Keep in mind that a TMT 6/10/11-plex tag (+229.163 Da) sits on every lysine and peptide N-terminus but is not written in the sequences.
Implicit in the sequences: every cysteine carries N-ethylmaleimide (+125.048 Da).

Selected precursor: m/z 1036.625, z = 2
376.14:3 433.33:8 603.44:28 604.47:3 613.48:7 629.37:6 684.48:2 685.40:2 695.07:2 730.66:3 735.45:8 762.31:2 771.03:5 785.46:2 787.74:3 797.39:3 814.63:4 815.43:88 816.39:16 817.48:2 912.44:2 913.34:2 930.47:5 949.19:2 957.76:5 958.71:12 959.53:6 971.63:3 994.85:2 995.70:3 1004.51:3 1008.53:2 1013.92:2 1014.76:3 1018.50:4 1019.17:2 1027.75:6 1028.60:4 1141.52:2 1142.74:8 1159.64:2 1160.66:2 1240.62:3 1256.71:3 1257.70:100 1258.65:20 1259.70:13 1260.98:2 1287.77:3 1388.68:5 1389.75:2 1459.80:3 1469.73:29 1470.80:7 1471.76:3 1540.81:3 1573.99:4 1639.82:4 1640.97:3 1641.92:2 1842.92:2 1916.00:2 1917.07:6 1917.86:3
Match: GIVNATKDPDAVGK - very high, 99%
PTMs: only the fixed ones
Molecular formula: C83[13C]12H161N20[15N]3O27
Share of listed intensity explained: 76%
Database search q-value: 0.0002
Protein's organism: Mus musculus
Assigned peaks: y1 (376.14) | y2 (433.33) | y4 (603.44) | y4 iso1 (604.47) | b4 (613.48) | b5 (684.48) | y9²⁺ (695.07) | y10²⁺ (730.66) | b10²⁺ (735.45) | b6 (785.46) | y6-H2O (797.39) | y6 (815.43) | y6 iso1 (816.39) | y7-H2O (912.44) | y7 (930.47) | precursor-H2O²⁺ (1027.75) | b7 (1142.74) | b8-NH3 (1240.62) | b8 (1257.70) | b8 iso1 (1258.65) | y8 (1287.77) | y9 (1388.68) | y9 iso1 (1389.75) | y10 (1459.80) | b10 (1469.73) | b10 iso1 (1470.80) | b11 (1540.81) | y11 (1573.99) | b12 (1639.82) | b12 iso1 (1640.97)

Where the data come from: Species: Mus musculus. Tissue homogenized with TCEP and iodoacetamide or NEM alkylation, LysC/trypsin digestion, C18 SPE; nanoLC C18 180 min gradient, data-dependent MS/MS on Orbitrap (Fusion/Velos), some experiments with TMT SPS-MS3 quantitation. Protease for the digest: trypsin. Fragmentation by CID; spectra measured on LTQ Orbitrap Velos. The fragment scans are low resolution (about ±0.5 m/z).